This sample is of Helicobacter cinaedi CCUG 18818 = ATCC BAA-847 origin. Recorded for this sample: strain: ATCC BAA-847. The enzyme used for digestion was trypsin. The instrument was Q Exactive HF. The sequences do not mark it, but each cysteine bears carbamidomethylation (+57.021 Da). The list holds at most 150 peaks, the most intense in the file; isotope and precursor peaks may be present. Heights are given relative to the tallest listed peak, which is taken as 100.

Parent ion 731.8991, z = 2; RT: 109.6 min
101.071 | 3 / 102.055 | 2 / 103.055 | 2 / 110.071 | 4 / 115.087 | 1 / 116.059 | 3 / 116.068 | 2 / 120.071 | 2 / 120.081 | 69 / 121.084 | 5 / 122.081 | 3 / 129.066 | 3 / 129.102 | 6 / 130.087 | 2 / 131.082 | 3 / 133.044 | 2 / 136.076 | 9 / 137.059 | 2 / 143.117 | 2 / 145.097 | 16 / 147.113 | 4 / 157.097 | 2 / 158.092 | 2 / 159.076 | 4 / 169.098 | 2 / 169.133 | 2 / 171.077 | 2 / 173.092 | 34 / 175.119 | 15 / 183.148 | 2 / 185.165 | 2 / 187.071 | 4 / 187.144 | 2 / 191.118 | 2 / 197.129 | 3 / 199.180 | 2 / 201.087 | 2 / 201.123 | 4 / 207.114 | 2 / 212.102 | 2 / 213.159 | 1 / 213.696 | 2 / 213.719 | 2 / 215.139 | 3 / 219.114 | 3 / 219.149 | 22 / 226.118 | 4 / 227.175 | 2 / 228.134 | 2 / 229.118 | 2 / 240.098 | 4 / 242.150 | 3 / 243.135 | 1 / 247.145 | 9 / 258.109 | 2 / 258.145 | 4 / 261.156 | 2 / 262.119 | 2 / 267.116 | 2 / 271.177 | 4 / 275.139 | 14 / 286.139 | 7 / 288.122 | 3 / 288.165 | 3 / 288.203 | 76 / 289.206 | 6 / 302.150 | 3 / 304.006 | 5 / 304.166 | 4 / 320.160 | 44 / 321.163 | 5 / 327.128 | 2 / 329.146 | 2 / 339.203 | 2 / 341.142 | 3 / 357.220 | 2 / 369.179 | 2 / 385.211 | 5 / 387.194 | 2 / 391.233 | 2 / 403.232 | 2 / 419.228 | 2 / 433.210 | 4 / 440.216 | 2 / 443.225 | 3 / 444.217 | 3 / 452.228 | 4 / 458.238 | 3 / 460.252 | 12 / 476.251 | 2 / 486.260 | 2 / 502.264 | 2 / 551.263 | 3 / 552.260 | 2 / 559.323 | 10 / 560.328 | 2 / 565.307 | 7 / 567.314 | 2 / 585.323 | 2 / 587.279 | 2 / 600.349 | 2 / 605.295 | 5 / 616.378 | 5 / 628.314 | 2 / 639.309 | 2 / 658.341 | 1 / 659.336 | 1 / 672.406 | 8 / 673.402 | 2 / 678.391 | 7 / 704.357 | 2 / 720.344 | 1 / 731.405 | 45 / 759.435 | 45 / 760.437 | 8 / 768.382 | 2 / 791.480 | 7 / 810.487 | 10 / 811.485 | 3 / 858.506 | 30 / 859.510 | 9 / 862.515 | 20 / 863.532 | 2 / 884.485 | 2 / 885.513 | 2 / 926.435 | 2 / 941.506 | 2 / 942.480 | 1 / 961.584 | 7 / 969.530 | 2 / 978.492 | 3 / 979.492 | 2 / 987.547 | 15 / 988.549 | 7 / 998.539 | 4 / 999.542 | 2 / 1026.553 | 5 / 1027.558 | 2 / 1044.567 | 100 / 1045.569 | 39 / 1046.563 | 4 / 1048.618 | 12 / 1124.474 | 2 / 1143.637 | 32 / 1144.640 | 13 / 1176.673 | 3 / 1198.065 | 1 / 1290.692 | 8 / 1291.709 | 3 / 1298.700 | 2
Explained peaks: y1 +R at 175.119, y2 +I at 288.203, y3 +D at 403.232, y4 +G at 460.252, y5 +V at 559.323, y6 +L at 672.406, y7 +S at 759.435, y8 +V at 858.506, y9 +E at 987.547, y10 +G at 1044.567, y11 +V at 1143.637, y12 +F at 1290.692, b2 +TA at 173.092, b3 +F at 320.160, b4 +V at 419.228, b5 +G at 476.251, b6 +E at 605.295, b7 +V at 704.357, y1-NH3 at 158.092, y2-NH3 at 271.177, y4-NH3 at 443.225, y9-H2O at 969.530, y10-H2O at 1026.553, b3-H2O at 302.150, b5-H2O at 458.238, b6-H2O at 587.279, a2 at 145.097, a4 at 391.233, int VG-CO at 129.102, int VG at 157.097, int LV-CO at 185.165, int GE at 187.071, int AF-CO at 191.118, int SL at 201.123, int LV at 213.159, int AF at 219.114, int FV-CO at 219.149, int EV at 229.118, int FV at 247.145, int VGE at 286.139, int FVG at 304.166, int VGEV at 385.211, int FVGE at 433.210, imm(E) at 102.055, imm(F) at 120.081, imm(F) iso1 at 121.084, y2 iso1 at 289.206, b3 iso1 at 321.163, y5 iso1 at 560.328, y7 iso1 at 760.437, y8 iso1 at 859.510, y9 iso1 at 988.549, y10-H2O iso1 at 1027.558, y10 iso1 at 1045.569, y10 iso2 at 1046.563, y11 iso1 at 1144.640
Best match: TAFVGEVSLVGDIR
How sure: 0.99
Mods: none; Monoisotopic mass: 1461.7827 Da; Share of listed intensity explained: 68%; Backbone bonds with an ion: 12 of 13; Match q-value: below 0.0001; Protein: DNA repair protein RadA (radA, A0AAI8MKY0); Position in protein: 386-399; Taxon: Helicobacter cinaedi; Neutral mass: 1461.784 Da
Looks chimeric with: SAEQSVALLLNYR/2 at m/z 732.40, with b2 at 159.076, y3 at 452.228, y4 at 565.307, y5 at 678.391, y6 at 791.480, y7 at 862.515, y8 at 961.584, y9 at 1048.618, y10 at 1176.673